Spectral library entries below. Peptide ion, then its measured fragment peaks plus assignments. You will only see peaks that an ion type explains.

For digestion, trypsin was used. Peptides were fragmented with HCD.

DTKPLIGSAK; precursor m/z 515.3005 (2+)
129.103|100% (y1-H2O)
130.087|9% (y1-NH3)
147.113|12% (y1)
189.088|6% (a2)
201.124|4% (y2-NH3)
218.151|3% (y2)
343.220|4% (y7²⁺)
362.205|7% (y4)
407.266|5% (y8²⁺)
475.290|8% (y5)
588.373|3% (y6)
685.427|57% (y7)
813.529|3% (y8)
Match probability: 99%

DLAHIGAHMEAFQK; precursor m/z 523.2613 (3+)
110.072|56% (immonium H)
120.081|33% (immonium F)
129.103|100% (y1-H2O)
130.087|27% (y1-NH3)
147.113|35% (y1)
201.124|40% (a2)
209.105|11% (int AH)
229.119|13% (b2)
258.146|10% (y2-NH3)
408.215|7% (b8²⁺)
437.215|7% (b4)
538.254|11% (b10²⁺)
573.772|7% (b11²⁺)
678.356|7% (b7)
753.356|6% (y6)
943.439|8% (y8-H2O)
Match probability: 99%

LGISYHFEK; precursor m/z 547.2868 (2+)
110.072|35% (immonium H)
120.082|9% (immonium F)
129.103|25% (y1-H2O)
130.087|20% (y1-NH3)
136.076|18% (immonium Y)
143.119|50% (a2)
147.114|28% (y1)
171.113|43% (b2)
201.124|9% (int IS)
257.141|7% (int HF-CO)
258.145|13% (y2-H2O)
276.158|11% (y2)
285.136|21% (int HF)
301.131|9% (int YH)
370.153|11% (int SYH-H2O)
388.163|41% (int SYH)
396.167|9% (int HFE-H2O)
405.692|10% (y6²⁺)
414.178|8% (int HFE)
423.226|35% (y3)
448.201|9% (int YHF)
462.238|8% (y7²⁺)
490.748|9% (y8²⁺)
535.230|17% (int SYHF)
560.284|46% (y4)
705.340|18% (y5-H2O)
723.352|27% (y5)
792.372|8% (y6-H2O)
810.380|100% (y6)
923.471|20% (y7)
980.487|75% (y8)
Match probability: 99%

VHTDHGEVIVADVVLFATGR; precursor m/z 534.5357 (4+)
110.072|11% (immonium H)
120.081|86% (immonium F)
158.093|7% (y1-NH3)
175.120|19% (y1)
185.166|11% (int VI-CO)
213.161|8% (int VI)
233.166|17% (int LF-CO)
237.136|8% (b2)
261.160|10% (int LF)
286.141|17% (int GEV)
316.164|9% (y3-NH3)
333.190|19% (y3)
388.670|11% (b7²⁺)
404.227|50% (y4)
438.205|46% (b8²⁺)
494.748|51% (b9²⁺)
544.283|31% (b10²⁺)
551.296|100% (y5)
579.800|13% (b11²⁺)
628.311|6% (b12-H2O²⁺)
637.314|65% (b12²⁺)
664.379|62% (y6)
763.441|8% (y7)
776.333|13% (b7)
875.401|36% (b8)
988.486|36% (b9)
1273.621|25% (b12)
Match probability: 99%